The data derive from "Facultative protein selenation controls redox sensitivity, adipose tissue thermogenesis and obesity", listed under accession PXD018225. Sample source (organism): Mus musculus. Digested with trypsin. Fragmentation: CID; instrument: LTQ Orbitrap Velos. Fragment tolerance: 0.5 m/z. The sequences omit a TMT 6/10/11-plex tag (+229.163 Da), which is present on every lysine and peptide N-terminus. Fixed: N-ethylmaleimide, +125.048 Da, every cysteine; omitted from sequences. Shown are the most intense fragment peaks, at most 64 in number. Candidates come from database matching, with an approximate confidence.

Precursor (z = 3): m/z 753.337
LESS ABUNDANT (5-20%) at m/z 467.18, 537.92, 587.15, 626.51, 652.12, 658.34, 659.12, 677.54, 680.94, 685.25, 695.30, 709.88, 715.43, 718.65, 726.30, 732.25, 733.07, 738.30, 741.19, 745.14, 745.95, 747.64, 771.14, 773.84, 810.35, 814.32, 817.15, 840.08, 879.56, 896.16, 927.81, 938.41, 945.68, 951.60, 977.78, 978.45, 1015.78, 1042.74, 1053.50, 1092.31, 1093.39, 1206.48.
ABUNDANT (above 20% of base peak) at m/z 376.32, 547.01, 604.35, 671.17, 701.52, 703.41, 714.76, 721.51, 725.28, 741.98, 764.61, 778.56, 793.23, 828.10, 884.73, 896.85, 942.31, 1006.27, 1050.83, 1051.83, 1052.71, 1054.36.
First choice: WNGNEDM[+15.9949]IDQDDLYER
Match probability: 0.90
Elemental formula: C92[13C]4H141N24[15N]O36S
Monoisotopic mass: 2256.9796 Da
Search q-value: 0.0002
Protein match: Prenylcysteine oxidase 1 (Pcyox1, Q9CQF9)
Taxon: Mus musculus
Residues the ladder does not order: W1-G3, D6-M7, I8-D9, Y14-E15
Assigned peaks: 467.18: y3, 695.30: y5, 810.35: y6, 938.41: y7, 714.76: y11++, 587.15: b3, 701.52: b4, 1092.31: b7, 840.08: b12++, 896.85: b13++, 1042.74: b15++, 747.64: precursor-H2O+++